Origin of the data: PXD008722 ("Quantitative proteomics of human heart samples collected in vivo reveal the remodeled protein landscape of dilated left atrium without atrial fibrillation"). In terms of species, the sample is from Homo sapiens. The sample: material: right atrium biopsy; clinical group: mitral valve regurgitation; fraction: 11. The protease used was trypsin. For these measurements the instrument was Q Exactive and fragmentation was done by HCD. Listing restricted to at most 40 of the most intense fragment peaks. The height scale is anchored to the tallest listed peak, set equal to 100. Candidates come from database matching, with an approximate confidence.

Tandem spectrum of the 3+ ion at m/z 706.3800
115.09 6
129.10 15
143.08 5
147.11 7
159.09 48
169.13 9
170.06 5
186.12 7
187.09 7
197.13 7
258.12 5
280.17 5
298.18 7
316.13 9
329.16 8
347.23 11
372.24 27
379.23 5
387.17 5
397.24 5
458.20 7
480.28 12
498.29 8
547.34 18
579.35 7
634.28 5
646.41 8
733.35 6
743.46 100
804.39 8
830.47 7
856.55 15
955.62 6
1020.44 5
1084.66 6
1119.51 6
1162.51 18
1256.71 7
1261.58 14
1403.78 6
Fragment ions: 147.11 (y1+ +K), 347.23 (y3+ +TV), 547.34 (y5+ +TV), 646.41 (y6+ +V), 743.46 (y7+ +P), 372.24 (y7++), 856.55 (y8+ +I), 955.62 (y9+ +V), 1084.66 (y10+ +E), 1256.71 (y12+ +GN(+0.98)), 1403.78 (y13+ +F), 830.47 (y16++ +AGK), 143.08 (b2+ +AA), 329.16 (b3+ +W), 458.20 (b4+ +E), 1162.51 (b11+), 1261.58 (b12+ +V), 129.10 (y1-H2O+), 115.09 (a2+), 169.13 (int(PV-CO)), 186.12 (int(GK)), 197.13 (int(PV)), 258.12 (int(AW)), 280.17 (int(PVT-H2O)), 298.18 (int(PVT)), 316.13 (int(WE)), 387.17 (int(AWE)), 397.24 (int(PVTV)), 498.29 (int(PVTVT)), 159.09 (immonium W)
Interpretation: AAWEAGKFGN(+0.98)EVIPVTVTVK - strong, 95%
Theoretical neutral mass: 2116.1205 Da; Error: -1.1 ppm; Explained intensity: 86%; Bonds covered: 13 of 19; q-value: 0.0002; Species: Homo sapiens; Precursor neutral mass: 2116.118 Da